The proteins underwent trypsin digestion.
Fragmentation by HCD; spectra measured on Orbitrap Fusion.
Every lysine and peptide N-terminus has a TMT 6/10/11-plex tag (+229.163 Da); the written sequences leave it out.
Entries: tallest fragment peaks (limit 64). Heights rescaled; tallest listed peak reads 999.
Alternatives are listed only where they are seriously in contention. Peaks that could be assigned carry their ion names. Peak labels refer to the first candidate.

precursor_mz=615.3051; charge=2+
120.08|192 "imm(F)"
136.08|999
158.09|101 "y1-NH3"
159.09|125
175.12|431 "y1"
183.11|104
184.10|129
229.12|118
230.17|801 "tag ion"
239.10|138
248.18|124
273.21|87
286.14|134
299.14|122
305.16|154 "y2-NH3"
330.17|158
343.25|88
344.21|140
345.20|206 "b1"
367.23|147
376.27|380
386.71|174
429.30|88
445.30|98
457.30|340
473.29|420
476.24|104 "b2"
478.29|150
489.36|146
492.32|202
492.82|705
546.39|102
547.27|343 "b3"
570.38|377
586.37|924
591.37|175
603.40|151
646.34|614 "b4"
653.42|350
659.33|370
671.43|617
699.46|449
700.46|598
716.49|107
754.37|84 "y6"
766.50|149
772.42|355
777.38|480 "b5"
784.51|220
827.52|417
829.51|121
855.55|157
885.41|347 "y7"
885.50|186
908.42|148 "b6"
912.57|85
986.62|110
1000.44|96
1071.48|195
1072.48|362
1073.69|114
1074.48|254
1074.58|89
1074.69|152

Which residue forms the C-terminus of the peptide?
Arginine [R].

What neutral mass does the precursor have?
The m/z less the proton mass (1.00728), all multiplied by 2, is 1228.596 Da.

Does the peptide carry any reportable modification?
None to report.

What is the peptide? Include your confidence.
DMAVMMFR (confidence 99%)

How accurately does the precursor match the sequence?
Calc. m/z 615.3058, error -1.1 ppm.

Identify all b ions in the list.
b1, b2, b3, b4, b5 and b6.